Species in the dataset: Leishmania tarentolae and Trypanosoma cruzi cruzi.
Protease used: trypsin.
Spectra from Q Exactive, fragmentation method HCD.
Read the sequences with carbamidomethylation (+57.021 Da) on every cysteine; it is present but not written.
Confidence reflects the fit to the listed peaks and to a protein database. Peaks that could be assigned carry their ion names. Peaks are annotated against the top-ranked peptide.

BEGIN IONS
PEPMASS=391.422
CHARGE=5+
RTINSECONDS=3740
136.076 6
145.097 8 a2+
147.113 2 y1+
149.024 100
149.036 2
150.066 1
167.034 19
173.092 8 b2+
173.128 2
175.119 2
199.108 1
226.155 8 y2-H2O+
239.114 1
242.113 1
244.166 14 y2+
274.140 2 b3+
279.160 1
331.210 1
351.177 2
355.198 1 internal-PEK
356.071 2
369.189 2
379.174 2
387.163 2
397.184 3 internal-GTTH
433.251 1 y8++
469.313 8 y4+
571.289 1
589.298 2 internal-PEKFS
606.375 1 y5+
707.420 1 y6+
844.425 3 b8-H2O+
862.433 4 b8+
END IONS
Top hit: TATPEKFSILGTTHPKPK (near certain)
PTMs: none
Elemental formula: C89H145N23O26
Intensity explained: 31%
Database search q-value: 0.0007
Protein match: Uncharacterized protein (LtaPh_3642500, A0A640KVA3)
Location: 9-26
Measured neutral mass: 1952.074 Da
Termini: one end was not made by the enzyme